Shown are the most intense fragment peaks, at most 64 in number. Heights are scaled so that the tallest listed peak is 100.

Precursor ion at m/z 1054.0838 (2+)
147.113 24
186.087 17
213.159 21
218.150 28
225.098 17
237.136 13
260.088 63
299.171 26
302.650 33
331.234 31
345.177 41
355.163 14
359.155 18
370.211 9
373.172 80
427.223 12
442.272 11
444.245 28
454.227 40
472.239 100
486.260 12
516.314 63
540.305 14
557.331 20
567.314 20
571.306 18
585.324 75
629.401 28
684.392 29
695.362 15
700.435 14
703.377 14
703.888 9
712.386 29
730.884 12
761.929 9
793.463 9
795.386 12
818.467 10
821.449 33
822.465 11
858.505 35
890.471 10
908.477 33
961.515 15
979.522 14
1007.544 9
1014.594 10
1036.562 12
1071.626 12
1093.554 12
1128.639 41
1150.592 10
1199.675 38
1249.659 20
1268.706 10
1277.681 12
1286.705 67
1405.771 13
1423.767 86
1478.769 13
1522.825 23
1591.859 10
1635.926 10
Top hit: SGDIVLVHSAGGGVGTAIGQLAK
How sure: confident, 99%
Mods: none | Calculated mass: 2106.1433 Da | Mass error: +4.6 ppm | Share of listed intensity explained: 87% | Species: Echinococcus multilocularis | Order taken from the database: S1-D3, G15-T16, G19-Q20
Assigned peaks: {"147.113": "y1", "186.087": "int. GQ", "213.159": "int. IV", "218.150": "y2", "225.098": "int. HS", "237.136": "int. VH", "260.088": "b3", "299.171": "int. IGQ", "331.234": "y3", "345.177": "a4", "355.163": "b4-H2O", "370.211": "int. AIGQ", "373.172": "b4", "444.245": "a5", "454.227": "b5-H2O", "472.239": "b5", "516.314": "y5", "557.331": "a6", "567.314": "b6-H2O", "585.324": "b6", "629.401": "y6", "684.392": "b7", "695.362": "b16-H2O^2+", "700.435": "y7", "703.377": "y16-H2O^2+", "712.386": "y16^2+", "730.884": "b17-H2O^2+", "761.929": "y17^2+", "818.467": "y18^2+", "821.449": "b8", "858.505": "y9", "890.471": "b9-H2O", "908.477": "b9", "961.515": "b10-H2O", "979.522": "b10", "1014.594": "y11", "1071.626": "y12", "1093.554": "b12", "1128.639": "y13", "1150.592": "b13", "1199.675": "y14", "1249.659": "b14", "1268.706": "y15-H2O", "1286.705": "y15", "1423.767": "y16", "1478.769": "b17", "1522.825": "y17", "1591.859": "b18", "1635.926": "y18"}

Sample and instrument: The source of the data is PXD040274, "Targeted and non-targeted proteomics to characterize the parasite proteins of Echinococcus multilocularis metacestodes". Sample: Echinococcus multilocularis. Sample details: material: metacestode vesicle tissue; method: nanoLC C18, Q Exactive, data-dependent label-free. The protease here was trypsin. Fragmented using HCD.